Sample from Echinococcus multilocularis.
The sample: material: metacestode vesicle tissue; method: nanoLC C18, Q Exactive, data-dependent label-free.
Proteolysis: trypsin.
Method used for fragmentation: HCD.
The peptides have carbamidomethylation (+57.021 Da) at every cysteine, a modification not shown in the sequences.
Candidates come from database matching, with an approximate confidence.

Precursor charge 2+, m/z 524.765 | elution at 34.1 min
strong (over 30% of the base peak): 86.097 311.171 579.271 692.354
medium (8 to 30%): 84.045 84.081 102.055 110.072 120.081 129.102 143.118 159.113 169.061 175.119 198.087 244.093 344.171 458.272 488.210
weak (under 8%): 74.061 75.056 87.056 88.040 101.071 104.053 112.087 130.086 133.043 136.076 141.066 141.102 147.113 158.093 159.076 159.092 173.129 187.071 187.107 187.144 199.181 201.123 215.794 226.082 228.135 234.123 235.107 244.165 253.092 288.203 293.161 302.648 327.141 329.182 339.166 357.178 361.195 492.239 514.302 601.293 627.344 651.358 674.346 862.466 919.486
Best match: EGGIISMWR (very high, 99%)
Modifications: none
Chemical formula: C46H73N13O13S
Calculated mass: 1047.5172 Da
Bond coverage: 8 of 8
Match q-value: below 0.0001
Protein match: Calcium binding mitochondrial carrier protein (EmuJ_001045600, A0A068YDT2)
Residues: 233-241
Taxon: Echinococcus multilocularis
Precursor neutral mass: 1047.515 Da
Order not shown by the fragments: none
Ion assignments:
Imm-E-18	84.045
Imm-L/I	86.097
a1	102.055
Imm-M	104.053
Imm-R-17	112.087
y1-17	158.093
a2	159.076
Imm-W	159.092
b2-18	169.061
internal IS-28	173.129
y1	175.119
b2	187.071
internal IS	201.123
b3-18	226.082
internal GGI	228.135
b3	244.093
a4	329.182
b4-18	339.166
y2-17	344.171
b4	357.178
y2	361.195
y3	492.239
y4	579.271
y5-18	674.346
y5	692.354
y7	862.466
y8	919.486